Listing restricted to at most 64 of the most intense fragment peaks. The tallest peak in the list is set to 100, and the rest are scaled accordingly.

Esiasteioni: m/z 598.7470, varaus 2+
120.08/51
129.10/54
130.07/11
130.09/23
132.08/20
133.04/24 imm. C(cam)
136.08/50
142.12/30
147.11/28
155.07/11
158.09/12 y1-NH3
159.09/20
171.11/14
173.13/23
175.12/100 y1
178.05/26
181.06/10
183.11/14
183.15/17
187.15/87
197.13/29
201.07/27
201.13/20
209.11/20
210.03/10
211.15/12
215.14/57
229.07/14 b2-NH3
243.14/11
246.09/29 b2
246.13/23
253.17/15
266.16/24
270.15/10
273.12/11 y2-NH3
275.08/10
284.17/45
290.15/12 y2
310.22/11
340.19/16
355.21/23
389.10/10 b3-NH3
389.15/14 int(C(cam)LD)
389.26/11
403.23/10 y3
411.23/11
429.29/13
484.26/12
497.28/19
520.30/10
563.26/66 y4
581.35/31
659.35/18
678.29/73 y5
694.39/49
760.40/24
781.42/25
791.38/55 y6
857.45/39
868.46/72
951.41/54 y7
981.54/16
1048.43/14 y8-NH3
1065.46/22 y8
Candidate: MNC(cam)LDC(cam)LDR [0.99]
Modifications: carbamidomethylation on C3 and carbamidomethylation on C6 | Chemical formula: C45H77N15O17S3 | Monoisotopic mass: 1195.4784 Da | Cleavages seen: 8 of 8 | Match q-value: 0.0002 | Taxon: Homo sapiens | Precursor neutral mass: 1195.479 Da | Residues whose order the peaks leave open: none

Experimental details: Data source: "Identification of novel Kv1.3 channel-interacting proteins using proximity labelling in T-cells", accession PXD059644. Species: Homo sapiens. Recorded for this sample: strain: Jurkat clone E6-1; material: cells; medium: RPMI-1640 with 10% FBS. Proteins were digested with trypsin. Source instrument: Q Exactive. These are deconvoluted peaks, so an ion of higher charge, the precursor included, can appear at its 1+ m/z.